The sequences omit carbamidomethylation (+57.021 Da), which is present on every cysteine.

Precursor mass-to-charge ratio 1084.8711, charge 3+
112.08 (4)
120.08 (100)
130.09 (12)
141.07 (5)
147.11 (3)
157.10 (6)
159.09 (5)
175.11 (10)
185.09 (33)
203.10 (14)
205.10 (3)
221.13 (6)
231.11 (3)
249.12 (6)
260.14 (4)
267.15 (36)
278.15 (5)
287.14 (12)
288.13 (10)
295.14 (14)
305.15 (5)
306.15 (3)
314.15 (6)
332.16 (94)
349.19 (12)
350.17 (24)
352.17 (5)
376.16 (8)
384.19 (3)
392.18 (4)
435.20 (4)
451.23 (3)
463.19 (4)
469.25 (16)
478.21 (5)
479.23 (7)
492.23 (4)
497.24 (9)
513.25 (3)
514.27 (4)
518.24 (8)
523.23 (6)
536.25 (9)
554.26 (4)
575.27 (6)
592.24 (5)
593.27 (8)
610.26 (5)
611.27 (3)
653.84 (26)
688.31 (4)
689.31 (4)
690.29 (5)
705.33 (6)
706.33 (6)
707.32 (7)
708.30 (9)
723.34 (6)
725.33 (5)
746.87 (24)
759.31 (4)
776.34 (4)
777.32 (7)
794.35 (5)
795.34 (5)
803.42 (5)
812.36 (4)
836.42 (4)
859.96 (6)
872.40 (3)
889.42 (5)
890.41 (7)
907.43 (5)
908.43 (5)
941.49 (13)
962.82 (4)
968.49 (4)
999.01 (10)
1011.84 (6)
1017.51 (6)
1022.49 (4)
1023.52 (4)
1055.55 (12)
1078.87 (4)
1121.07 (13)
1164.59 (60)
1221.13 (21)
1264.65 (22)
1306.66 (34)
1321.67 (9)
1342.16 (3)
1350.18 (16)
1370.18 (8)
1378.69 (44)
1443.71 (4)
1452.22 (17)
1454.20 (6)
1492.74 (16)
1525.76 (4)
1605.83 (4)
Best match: TTFFGGNSISMIDYLIWPWFERLEAMK [near certain]
Theoretical neutral mass: 3251.5824 Da
Error: +2.8 ppm
Bonds covered: 20 of 26
Source protein: Glutathione S-transferase omega-1 (GSTO1, P78417)
Location: 162-188
Species: Homo sapiens
Labelled peaks: y1 +K = 147.11 | y2 +M = 278.15 | y3 +A = 349.19 | y8 = 1023.52 | y10 +PW = 1306.66 | y10^2 = 653.84 | y11 +W = 1492.74 | y11^2 = 746.87 | y12 +I = 1605.83 | y12^2 = 803.42 | y13^2 +L = 859.96 | y14^2 +Y = 941.49 | y15^2 +D = 999.01 | y16^2 +I = 1055.55 | y17^2 +M = 1121.07 | y18^2 +S = 1164.59 | y19^2 +I = 1221.13 | y20^2 +S = 1264.65 | y21^2 +N = 1321.67 | y22^2 +G = 1350.18 | y23^2 +G = 1378.69 | y24^2 +F = 1452.22 | y24^3 = 968.49 | y25^2 +F = 1525.76 | y25^3 = 1017.51 | b2 +TT = 203.10 | b3 +F = 350.17 | b4 +F = 497.24 | b5 +G = 554.26 | b7 +GN = 725.33 | b8 +S = 812.36 | y1-NH3 = 130.09 | y23-NH3^2 = 1370.18 | b2-H2O = 185.09 | b3-H2O = 332.16 | b4-H2O = 479.23 | b5-H2O = 536.25 | b6-H2O = 593.27 | b7-H2O = 707.32 | b7-NH3 = 708.30 | b8-H2O = 794.35 | b9-H2O = 907.43 | b24-H2O^2 = 1443.71 | a2 = 175.11 | a4 = 469.25 | parent-H2O^3 = 1078.87 | int FG = 205.10 | int TF-CO = 221.13 | int TF-H2O = 231.11 | int TF = 249.12 | int FF-CO = 267.15 | int FF = 295.14 | int FFG = 352.17 | int FGGN = 376.16 | int IDY = 392.18 | Imm-F = 120.08 | Imm-W = 159.09

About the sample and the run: The sample comes from Homo sapiens. Digest: trypsin. The experiment used HCD for fragmentation.